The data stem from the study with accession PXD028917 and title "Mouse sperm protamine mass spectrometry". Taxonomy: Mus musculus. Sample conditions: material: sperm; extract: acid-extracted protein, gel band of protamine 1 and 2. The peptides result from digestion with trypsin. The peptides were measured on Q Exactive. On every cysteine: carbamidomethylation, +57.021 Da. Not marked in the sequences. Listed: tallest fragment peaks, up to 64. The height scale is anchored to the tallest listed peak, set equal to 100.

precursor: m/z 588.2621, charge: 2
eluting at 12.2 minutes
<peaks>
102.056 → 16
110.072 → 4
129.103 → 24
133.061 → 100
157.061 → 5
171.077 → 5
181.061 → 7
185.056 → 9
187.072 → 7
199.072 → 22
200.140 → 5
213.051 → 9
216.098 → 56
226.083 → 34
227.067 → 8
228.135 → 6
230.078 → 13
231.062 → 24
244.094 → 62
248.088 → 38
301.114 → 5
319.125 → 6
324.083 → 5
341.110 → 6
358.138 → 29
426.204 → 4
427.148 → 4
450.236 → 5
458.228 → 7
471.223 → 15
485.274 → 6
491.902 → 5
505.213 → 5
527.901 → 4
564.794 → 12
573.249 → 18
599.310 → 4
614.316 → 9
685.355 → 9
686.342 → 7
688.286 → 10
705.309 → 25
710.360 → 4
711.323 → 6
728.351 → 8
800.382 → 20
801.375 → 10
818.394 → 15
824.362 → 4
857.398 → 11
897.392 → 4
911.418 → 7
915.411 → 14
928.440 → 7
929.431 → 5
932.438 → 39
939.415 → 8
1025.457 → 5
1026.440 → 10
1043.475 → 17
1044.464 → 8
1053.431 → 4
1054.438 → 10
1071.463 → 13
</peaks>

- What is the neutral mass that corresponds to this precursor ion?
  M = (m/z − 1.00728) × 2 = 1174.510 Da.

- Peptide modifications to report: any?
  No modification to report.

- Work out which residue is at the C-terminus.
  Residue: asparagine (N).

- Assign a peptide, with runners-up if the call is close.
  NENLKEEADN 99%

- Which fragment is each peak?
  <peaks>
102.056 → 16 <E immonium>
110.072 → 4 <?>
129.103 → 24 <?>
133.061 → 100 <y1>
157.061 → 5 <?>
171.077 → 5 <?>
181.061 → 7 <?>
185.056 → 9 <?>
187.072 → 7 <internal AD>
199.072 → 22 <?>
200.140 → 5 <internal NL-CO>
213.051 → 9 <?>
216.098 → 56 <a2>
226.083 → 34 <b2-H2O>
227.067 → 8 <b2-NH3>
228.135 → 6 <internal NL>
230.078 → 13 <y2-H2O>
231.062 → 24 <y2-NH3>
244.094 → 62 <b2>
248.088 → 38 <y2>
301.114 → 5 <y3-H2O>
319.125 → 6 <y3>
324.083 → 5 <?>
341.110 → 6 <b3-NH3>
358.138 → 29 <b3>
426.204 → 4 <?>
427.148 → 4 <?>
450.236 → 5 <?>
458.228 → 7 <internal KEEA>
471.223 → 15 <b4>
485.274 → 6 <internal ENLK>
491.902 → 5 <?>
505.213 → 5 <?>
527.901 → 4 <?>
564.794 → 12 <?>
573.249 → 18 <?>
599.310 → 4 <b5>
614.316 → 9 <?>
685.355 → 9 <?>
686.342 → 7 <?>
688.286 → 10 <y6-NH3>
705.309 → 25 <y6>
710.360 → 4 <b6-H2O>
711.323 → 6 <?>
728.351 → 8 <b6>
800.382 → 20 <y7-H2O>
801.375 → 10 <y7-NH3>
818.394 → 15 <y7>
824.362 → 4 <?>
857.398 → 11 <b7>
897.392 → 4 <?>
911.418 → 7 <b8-NH3>
915.411 → 14 <y8-NH3>
928.440 → 7 <b8>
929.431 → 5 <?>
932.438 → 39 <y8>
939.415 → 8 <?>
1025.457 → 5 <b9-H2O>
1026.440 → 10 <b9-NH3>
1043.475 → 17 <b9>
1044.464 → 8 <y9-NH3>
1053.431 → 4 <?>
1054.438 → 10 <?>
1071.463 → 13 <?>
</peaks>

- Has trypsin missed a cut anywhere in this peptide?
  The missed-cleavage count is 1, with no cut after K5.

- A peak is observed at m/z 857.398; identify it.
  You are looking at b7 at m/z 857.398, which corresponds to the first 7 residues (NENLKEE), charge 1+.

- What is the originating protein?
  Sperm surface protein Sp17 (Spa17, Q62252), residues 140 to 149.